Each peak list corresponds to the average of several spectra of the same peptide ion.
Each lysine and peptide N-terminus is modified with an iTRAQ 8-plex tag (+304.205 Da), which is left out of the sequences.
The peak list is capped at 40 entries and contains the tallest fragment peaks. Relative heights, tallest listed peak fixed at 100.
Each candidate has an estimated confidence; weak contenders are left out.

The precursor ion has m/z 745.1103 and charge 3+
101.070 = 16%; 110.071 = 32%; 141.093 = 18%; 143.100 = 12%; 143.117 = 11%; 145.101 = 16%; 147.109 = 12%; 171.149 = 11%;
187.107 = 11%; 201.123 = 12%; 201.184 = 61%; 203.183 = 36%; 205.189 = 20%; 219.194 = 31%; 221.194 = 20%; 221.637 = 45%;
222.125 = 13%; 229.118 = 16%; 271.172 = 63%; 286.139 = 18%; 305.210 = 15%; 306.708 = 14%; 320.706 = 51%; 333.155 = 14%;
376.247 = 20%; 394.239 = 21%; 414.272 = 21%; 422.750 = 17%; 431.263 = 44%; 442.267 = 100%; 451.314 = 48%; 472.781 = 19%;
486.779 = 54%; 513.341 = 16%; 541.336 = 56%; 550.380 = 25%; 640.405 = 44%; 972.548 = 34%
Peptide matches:
1) HVVFGQVVEGLDVVK	very strong, 99%
PTMs: only the fixed ones
Intensity explained: 66%
Residues whose order the peaks leave open: V7-V13
Fragment ions:
101.070 → imm. Q
110.071 → imm. H
201.123 → internal-VE-CO
221.637 → b1++
229.118 → internal-VE
271.172 → b2++
286.139 → internal-VEG
305.210 → whole tag
320.706 → b3++
333.155 → internal-FGQ
394.239 → b4++
414.272 → a1
422.750 → b5++
442.267 → b1
451.314 → y1
486.779 → b6++
513.341 → a2
541.336 → b2
550.380 → y2
640.405 → b3
972.548 → b6

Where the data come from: Origin (species): Arabidopsis thaliana. Fragmentation | HCD.